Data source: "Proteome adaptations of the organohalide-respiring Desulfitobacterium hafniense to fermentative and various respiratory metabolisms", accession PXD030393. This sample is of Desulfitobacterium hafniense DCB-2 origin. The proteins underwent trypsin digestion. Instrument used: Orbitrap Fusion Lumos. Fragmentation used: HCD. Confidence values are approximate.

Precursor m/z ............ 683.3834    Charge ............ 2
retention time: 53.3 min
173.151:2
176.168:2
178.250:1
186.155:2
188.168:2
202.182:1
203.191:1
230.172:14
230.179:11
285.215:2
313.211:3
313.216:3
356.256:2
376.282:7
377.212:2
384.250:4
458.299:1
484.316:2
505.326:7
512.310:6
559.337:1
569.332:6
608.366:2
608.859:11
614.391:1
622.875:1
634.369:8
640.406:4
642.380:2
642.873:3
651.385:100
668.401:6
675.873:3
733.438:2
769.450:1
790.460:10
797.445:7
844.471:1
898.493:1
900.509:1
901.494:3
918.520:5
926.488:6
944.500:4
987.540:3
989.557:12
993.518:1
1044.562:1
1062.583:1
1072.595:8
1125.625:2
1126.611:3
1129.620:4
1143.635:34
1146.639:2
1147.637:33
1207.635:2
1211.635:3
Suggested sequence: (tmt)-M(ox)AQGVEEK(tmt) (0.99)
Theoretical neutral mass: 1364.7375 Da; Share of listed intensity explained: 55%; Backbone bonds with an ion: 7 of 7; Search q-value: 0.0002; Taxon: Desulfitobacterium hafniense; Observed mass: 1364.752 Da
Explained peaks:
173.151:2 "unknown"
176.168:2 "unknown"
178.250:1 "unknown"
186.155:2 "unknown"
188.168:2 "unknown"
202.182:1 "unknown"
203.191:1 "unknown"
230.172:14 "intact tag"
230.179:11 "unknown"
285.215:2 "unknown"
313.211:3 "unknown"
313.216:3 "unknown"
356.256:2 "unknown"
376.282:7 "y1"
377.212:2 "b1"
384.250:4 "b2-CH4SO"
458.299:1 "unknown"
484.316:2 "unknown"
505.326:7 "y2"
512.310:6 "b3-CH4SO"
559.337:1 "unknown"
569.332:6 "b4-CH4SO"
608.366:2 "unknown"
608.859:11 "unknown"
614.391:1 "unknown"
622.875:1 "unknown"
634.369:8 "y3"
640.406:4 "unknown"
642.380:2 "unknown"
642.873:3 "unknown"
651.385:100 "precursor-CH4SO++"
668.401:6 "b5-CH4SO"
675.873:3 "unknown"
733.438:2 "y4"
769.450:1 "unknown"
790.460:10 "y5"
797.445:7 "b6-CH4SO"
844.471:1 "unknown"
898.493:1 "unknown"
900.509:1 "y6-H2O"
901.494:3 "y6-NH3"
918.520:5 "y6"
926.488:6 "b7-CH4SO"
944.500:4 "unknown"
987.540:3 "unknown"
989.557:12 "y7"
993.518:1 "unknown"
1044.562:1 "unknown"
1062.583:1 "unknown"
1072.595:8 "unknown"
1125.625:2 "unknown"
1126.611:3 "unknown"
1129.620:4 "unknown"
1143.635:34 "unknown"
1146.639:2 "unknown"
1147.637:33 "unknown"
1207.635:2 "unknown"
1211.635:3 "unknown"